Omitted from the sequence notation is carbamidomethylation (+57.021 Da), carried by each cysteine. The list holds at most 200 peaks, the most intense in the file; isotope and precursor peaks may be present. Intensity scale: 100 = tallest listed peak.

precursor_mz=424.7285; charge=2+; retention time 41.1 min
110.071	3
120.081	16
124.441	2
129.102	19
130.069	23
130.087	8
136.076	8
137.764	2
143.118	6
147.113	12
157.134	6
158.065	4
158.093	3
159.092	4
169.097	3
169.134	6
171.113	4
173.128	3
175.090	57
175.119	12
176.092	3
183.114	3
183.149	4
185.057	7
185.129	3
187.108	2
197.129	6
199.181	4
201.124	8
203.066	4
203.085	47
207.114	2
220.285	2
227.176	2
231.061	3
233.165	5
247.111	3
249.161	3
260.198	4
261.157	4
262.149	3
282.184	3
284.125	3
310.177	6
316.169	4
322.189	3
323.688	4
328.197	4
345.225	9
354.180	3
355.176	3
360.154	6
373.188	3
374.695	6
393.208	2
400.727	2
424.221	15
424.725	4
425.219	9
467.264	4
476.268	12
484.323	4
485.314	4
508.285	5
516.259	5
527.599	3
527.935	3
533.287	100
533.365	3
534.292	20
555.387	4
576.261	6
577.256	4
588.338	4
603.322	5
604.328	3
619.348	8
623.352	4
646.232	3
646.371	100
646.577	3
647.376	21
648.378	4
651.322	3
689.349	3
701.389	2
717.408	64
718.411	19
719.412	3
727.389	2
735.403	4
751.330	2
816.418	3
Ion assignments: 143.118 = int IG-CO; 157.134 = int AI-CO; 158.093 = y1-NH3; 171.113 = int IG; 175.090 = a2; 175.119 = y1; 176.092 = a2 iso1; 185.129 = int AI; 203.085 = b2; 316.169 = b3; 323.688 = y6^2+; 328.197 = y3-NH3; 345.225 = y3; 355.176 = b4-H2O; 373.188 = b4; 424.725 = precursor^2+; 476.268 = y4; 516.259 = y5-NH3; 533.287 = y5; 534.292 = y5 iso1; 646.371 = y6; 647.376 = y6 iso1; 648.378 = y6 iso2; 717.408 = y7; 718.411 = y7 iso1; 719.412 = y7 iso2
Peptide: MAIGMGIR
Posterior probability: 0.99
Molecular formula: C35H65N11O9S2 | Calculated monoisotopic mass: 847.4408 Da | Precursor mass error: +1.9 ppm | Intensity explained: 61% | Bond coverage: 6 of 7 | From protein: Reactive oxygen species modulator 1 (Romo1, P60603) | Protein positions: 71-78 | Taxon: Mus musculus | Neutral mass: 847.442 Da | Cleavage: one end was not made by the enzyme | Residues the ladder does not order: G6-I7

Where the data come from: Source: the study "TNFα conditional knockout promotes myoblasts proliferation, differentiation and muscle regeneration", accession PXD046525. The material is from Mus musculus. Conditions of this sample: material: primary myoblasts; genotype: floxed control (Tnf flox); time: 2 days differentiation; extract: cytoplasmic protein fraction. Proteolytic enzyme: trypsin. Measured on Orbitrap Exploris 480 (HCD).